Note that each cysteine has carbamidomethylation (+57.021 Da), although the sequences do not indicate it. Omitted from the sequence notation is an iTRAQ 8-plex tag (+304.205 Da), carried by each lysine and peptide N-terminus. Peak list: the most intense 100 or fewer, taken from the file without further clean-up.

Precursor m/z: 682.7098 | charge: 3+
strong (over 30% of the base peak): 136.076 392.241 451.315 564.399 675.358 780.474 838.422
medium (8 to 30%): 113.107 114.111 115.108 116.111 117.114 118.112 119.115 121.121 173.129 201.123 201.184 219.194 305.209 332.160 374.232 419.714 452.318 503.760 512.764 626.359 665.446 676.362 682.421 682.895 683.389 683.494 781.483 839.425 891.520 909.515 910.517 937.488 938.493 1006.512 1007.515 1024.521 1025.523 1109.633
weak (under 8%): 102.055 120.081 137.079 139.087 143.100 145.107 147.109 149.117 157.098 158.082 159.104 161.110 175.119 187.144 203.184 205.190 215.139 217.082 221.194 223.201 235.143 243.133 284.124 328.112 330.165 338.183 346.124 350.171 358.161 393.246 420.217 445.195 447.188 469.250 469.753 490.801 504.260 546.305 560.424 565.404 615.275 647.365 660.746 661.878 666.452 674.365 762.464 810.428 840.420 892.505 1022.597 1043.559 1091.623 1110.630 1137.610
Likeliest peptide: SPGEYVSLEDTIK (99%)
Modified residues: only the fixed ones | Chemical formula: C77[13C]14H148N20[15N]2O30 | Monoisotopic mass: 2045.1142 Da | Matched intensity: 76% | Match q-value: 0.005 | Protein's organism: Phaeodactylum tricornutum | Precursor neutral mass: 2045.108 Da | Specificity: one end was not made by the enzyme
Peak identities:
y1 451.315
y2 564.399
y3 665.446
y4 780.474
y5 909.515
y6 1022.597
y7 1109.633
b1 392.241
b4 675.358
b5 838.422
b6 937.488
b7 1024.521
b8 1137.610
y4-H2O 762.464
y7-H2O 1091.623
b7-H2O 1006.512
a4 647.365
a5 810.428
SL-CO internal 173.129
TI-CO internal 187.144
SL internal 201.123
TI internal 215.139
DT internal 217.082
LE internal 243.133
PGE internal 284.124
EDT-H2O internal 328.112
SLE internal 330.165
YVS-H2O internal 332.160
EDT internal 346.124
YVS internal 350.171
LED internal 358.161
PGEY internal 447.188
E immonium 102.055
Y immonium 136.076
intact tag 305.209
reporter ion 113.107
reporter ion 114.111
reporter ion 115.108
reporter ion 116.111
reporter ion 117.114
reporter ion 118.112
reporter ion 119.115
reporter ion 121.121
Y immonium 13C 137.079
b1 13C 393.246
y1 13C 452.318
y2 13C 565.404
y3 13C 666.452
b4 13C 676.362
y4 13C 781.483
b5 13C 839.425
y5 13C 910.517
b6 13C 938.493
b7-H2O 13C 1007.515
b7 13C 1025.523
y7 13C 1110.630

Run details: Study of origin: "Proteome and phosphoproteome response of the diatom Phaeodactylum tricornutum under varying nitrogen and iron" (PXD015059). The sample originates from Phaeodactylum tricornutum. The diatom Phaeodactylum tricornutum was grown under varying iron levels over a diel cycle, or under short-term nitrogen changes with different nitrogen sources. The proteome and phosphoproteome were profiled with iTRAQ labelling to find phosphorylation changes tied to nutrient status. Sample conditions: material: cells. The enzyme used for digestion was trypsin. These spectra were measured on LTQ Orbitrap Velos.